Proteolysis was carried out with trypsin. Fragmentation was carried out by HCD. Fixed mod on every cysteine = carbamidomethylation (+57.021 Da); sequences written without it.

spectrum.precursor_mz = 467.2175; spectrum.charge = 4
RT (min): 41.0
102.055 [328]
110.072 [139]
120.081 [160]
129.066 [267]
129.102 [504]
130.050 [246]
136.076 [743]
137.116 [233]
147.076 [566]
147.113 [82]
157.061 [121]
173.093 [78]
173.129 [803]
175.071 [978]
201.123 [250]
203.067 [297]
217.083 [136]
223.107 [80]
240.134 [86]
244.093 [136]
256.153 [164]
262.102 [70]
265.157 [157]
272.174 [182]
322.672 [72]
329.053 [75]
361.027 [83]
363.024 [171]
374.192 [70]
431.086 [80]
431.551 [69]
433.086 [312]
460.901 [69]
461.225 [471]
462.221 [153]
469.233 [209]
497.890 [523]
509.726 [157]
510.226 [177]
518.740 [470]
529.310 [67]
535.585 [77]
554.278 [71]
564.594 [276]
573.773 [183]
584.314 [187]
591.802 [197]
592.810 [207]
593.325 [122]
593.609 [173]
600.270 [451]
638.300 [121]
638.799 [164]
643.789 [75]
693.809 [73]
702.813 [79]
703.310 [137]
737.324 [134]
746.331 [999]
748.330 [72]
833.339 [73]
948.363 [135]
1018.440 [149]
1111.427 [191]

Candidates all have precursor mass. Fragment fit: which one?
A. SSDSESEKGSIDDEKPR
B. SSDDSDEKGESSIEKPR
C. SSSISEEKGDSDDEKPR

Candidate C.

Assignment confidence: very high, 99%
Annotation:
E immonium 102.055
a2 147.076
b2-H2O 157.061
b2 175.071
b3-H2O 244.093
y4-H2O++ 256.153
b3 262.102
y4++ 265.157
y2 272.174
y5++ 322.672
b5 462.221
y13+++ 497.890
y9++ 509.726
y9++ isotope 510.226
y4 529.310
y14+++ 535.585
y15+++ 564.594
y10++ 573.773
y16+++ 593.609
y11++ 638.300
y11++ isotope 638.799
y12-H2O++ 693.809
y12++ 702.813
y13-H2O++ 737.324
y13++ 746.331
y9 1018.440